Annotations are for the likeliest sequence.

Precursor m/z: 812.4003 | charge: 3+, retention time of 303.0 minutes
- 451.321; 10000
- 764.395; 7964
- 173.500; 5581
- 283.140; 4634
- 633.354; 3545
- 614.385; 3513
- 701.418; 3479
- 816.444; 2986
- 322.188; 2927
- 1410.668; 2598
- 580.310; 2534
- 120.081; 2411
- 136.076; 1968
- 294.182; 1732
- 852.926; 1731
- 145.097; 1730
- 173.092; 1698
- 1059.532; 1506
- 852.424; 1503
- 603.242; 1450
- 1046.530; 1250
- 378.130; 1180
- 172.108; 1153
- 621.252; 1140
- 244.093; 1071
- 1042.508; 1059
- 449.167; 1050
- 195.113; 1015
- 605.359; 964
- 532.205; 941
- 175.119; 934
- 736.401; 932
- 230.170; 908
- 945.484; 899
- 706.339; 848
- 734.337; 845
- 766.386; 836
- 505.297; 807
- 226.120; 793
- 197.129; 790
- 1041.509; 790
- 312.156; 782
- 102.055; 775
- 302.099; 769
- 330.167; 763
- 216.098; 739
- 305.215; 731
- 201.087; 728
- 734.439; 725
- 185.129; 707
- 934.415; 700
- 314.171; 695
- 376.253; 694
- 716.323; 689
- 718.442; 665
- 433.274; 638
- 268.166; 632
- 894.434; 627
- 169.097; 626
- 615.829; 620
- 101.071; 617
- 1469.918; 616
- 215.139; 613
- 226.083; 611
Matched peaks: 451.321 y1, 614.385 y2, 701.418 y3, 816.444 y4, 120.081 Imm-F, 136.076 Imm-Y, 145.097 a2, 173.092 b2, 1059.532 y6, 603.242 b6-H2O, 378.130 int. FDD, 621.252 b6, 1042.508 y6-NH3, 449.167 int. AFDD, 532.205 b5-H2O, 945.484 y5, 706.339 a7, 734.337 b7, 1041.509 y6-H2O, 312.156 int. LDT-H2O, 102.055 Imm-E, 302.099 int. DDA, 330.167 int. LDT, 305.215 whole tag, 934.415 b9, 314.171 int. IAE, 716.323 b7-H2O
Putative peptide: TAFDDAIAELDTLNEDSYK[TMTpro]
Assignment confidence: 99%
Mods: a TMTpro tag on K19
Molecular formula: C100[13C]7H164N22[15N]2O40
Calculated mass: 2434.1712 Da
Backbone bonds with an ion: 10 of 18
From protein: 14-3-3 protein gamma (Ywhag, P61982)
Protein positions: 199-217
Taxon: Mus musculus
Order not shown by the fragments: T1-A2, F3-A6, A8-E9, L10-L13

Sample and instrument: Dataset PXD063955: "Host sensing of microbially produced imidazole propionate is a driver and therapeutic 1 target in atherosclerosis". Origin (species): Mus musculus. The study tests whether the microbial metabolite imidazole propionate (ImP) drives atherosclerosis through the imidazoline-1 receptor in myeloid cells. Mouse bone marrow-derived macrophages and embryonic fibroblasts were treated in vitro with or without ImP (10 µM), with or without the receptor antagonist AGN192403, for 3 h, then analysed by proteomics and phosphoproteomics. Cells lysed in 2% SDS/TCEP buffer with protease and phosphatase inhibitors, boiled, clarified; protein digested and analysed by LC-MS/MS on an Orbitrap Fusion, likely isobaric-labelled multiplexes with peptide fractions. Proteins were proteolysed with trypsin. How were the spectra acquired? On Orbitrap Fusion, using HCD.